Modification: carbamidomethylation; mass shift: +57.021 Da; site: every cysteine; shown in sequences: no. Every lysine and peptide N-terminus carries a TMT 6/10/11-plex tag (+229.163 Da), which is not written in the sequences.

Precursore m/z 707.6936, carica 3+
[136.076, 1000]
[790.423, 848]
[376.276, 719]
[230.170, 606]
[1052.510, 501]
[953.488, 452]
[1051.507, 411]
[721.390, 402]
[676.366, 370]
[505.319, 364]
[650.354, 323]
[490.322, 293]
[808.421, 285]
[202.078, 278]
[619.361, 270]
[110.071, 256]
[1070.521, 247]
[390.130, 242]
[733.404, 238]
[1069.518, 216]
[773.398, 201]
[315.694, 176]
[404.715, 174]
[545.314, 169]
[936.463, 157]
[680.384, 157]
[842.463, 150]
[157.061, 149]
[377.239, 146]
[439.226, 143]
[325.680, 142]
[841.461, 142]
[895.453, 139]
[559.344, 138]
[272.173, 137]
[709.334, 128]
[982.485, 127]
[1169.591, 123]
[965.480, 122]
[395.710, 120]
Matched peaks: Y immonium 136.08, whole tag 230.17, y1 376.28, b1 377.24, b2 490.32, y2 505.32, y3 619.36, b3 650.35, b4 721.39, y4 733.40, y5-NH3 773.40, y5 790.42, b5 808.42, b6 895.45, y6-NH3 936.46, y6 953.49, b7 982.49, b8-H2O 1051.51, b8-H2O M+1 1052.51, b8 1069.52, b8 M+1 1070.52
Best candidate: FICASSSSVYGNNEK, 99%
Formula: C86[13C]8H147N21[15N]2O30S; Matched intensity: 71%; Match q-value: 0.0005

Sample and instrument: Species sampled: Chryseobacterium sp. P567. The sample: strain: WX1; material: cells; time: 24 h; medium: doxycycline degradation medium. The proteins were cleaved with trypsin. Data were collected with HCD fragmentation on Orbitrap Exploris 480.